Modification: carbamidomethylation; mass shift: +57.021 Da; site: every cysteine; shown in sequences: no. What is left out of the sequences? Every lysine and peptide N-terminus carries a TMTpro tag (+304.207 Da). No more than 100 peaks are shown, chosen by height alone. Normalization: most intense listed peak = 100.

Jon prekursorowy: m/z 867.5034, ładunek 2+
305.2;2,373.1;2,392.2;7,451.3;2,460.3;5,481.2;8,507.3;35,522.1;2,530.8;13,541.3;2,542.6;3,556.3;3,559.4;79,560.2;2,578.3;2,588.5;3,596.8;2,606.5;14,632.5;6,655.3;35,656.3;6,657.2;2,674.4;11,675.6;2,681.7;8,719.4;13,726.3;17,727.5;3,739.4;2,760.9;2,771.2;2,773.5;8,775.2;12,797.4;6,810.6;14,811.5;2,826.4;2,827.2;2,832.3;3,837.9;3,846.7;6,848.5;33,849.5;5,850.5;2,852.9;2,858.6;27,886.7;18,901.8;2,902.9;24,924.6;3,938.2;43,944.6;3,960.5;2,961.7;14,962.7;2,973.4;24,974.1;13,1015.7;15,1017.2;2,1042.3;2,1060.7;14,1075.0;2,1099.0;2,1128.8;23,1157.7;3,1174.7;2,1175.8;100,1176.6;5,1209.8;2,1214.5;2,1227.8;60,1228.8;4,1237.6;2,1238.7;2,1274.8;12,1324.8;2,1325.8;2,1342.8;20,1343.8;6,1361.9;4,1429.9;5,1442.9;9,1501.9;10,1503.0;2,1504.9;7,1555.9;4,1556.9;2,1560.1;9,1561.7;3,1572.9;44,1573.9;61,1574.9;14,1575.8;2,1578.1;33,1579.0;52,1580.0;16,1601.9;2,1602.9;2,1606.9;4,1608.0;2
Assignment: SDVLELVDVSVVR
ID confidence: 0.99
Bond coverage: 11 of 12 | Order not fixed by the main ion series: none
Fragment annotation:
1175.8  b8+
559.4  y5+
1227.8  y11+
507.3  b2+
848.5  b5+
858.6  precursor-H2O++
1128.8  y10+
1342.8  y12+
886.7  y8+
1015.7  y9+
1060.7  b7+
961.7  b6+
606.5  b3+
719.4  b4+
1274.8  b9+
674.4  y6+
1560.1  b12+
1442.9  b11-H2O+
773.5  y7+
1176.6  b8+ M+1
460.3  y4+
849.5  b5+ M+1
1361.9  b10+
1228.8  y11+ M+1
1157.7  b8-H2O+
588.5  b3-H2O+
1209.8  y11-H2O+
541.3  y5-H2O+
560.2  y5+ M+1
962.7  b6+ M+1
1324.8  y12-H2O+

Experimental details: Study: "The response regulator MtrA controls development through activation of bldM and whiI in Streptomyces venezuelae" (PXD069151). Biological source: Streptomyces venezuelae. Sample details: strain: NRRL B-65442; material: mycelium from agar colonies; time: 5 days; mixed channels: wild type and mtrA deletion, each on MYM agar and R2YE agar; genome: NZ_CP018074.1. The proteins had been digested by trypsin. These are CID spectra acquired on Orbitrap Eclipse. Fragment tolerance: 0.5 m/z.